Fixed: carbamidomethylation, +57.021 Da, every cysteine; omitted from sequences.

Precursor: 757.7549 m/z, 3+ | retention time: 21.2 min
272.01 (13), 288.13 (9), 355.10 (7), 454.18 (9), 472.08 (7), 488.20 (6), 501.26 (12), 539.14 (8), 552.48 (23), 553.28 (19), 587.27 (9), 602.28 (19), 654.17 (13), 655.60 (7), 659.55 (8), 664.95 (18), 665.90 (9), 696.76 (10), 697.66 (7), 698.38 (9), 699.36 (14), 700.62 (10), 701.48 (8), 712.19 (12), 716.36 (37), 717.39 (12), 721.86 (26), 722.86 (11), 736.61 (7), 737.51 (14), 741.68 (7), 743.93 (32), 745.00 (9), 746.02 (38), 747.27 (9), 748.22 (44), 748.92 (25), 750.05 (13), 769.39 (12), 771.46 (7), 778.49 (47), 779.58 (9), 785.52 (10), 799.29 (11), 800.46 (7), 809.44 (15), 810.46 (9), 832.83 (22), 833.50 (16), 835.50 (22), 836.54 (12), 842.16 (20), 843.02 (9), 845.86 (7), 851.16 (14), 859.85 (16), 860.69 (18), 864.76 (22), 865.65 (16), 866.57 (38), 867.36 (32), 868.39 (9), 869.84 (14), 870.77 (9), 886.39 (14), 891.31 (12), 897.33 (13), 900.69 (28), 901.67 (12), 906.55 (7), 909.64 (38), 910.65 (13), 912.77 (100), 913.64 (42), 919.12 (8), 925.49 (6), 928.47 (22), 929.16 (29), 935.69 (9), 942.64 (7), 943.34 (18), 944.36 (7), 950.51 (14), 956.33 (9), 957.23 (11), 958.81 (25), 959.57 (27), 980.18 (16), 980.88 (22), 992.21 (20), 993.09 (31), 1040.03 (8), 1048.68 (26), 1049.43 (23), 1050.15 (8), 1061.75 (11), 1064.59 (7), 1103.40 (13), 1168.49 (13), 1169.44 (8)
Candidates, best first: {"AGLIVVTTDKGLCGGLNTNVLR": "99%"}
Modified residues: only the fixed ones
Calculated mass: 2270.2417 Da
Precursor error: +0.5 ppm
Intensity explained: 22%
Bonds covered: 11 of 21
Measured neutral mass: 2270.243 Da
Order not fixed by the main ion series: A1-I4, T8-L12, N19-V20, L21-R22
Labelled peaks:
y2+ +LR	288.13
y4+ +NV	501.26
y5+ +T	602.28
y6+ +N	716.36
y10+	1103.40
y15++	809.44
y16++ +T	859.85
y17++ +V	909.64
b4+	355.10
b5+ +V	454.18
b13++	664.95
b15++ +GG	721.86
b16++ +L	778.49
b17++ +N	835.50
y6-H2O+	698.38
y9-H2O+	925.49
b8-H2O+	737.51
y8+ or b18++	886.39
y9+ or b19++	943.34
y6+ 13C	717.39

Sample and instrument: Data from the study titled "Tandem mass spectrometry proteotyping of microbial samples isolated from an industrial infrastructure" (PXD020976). Cell pellets lysed in LDS buffer with bead-beating, short SDS-PAGE migration, in-gel trypsin digestion, nanoLC C18 gradient, LTQ-Orbitrap XL MS/MS. Digestion of the proteins employed trypsin. Low-resolution MS/MS; allow 0.5 m/z on fragment masses.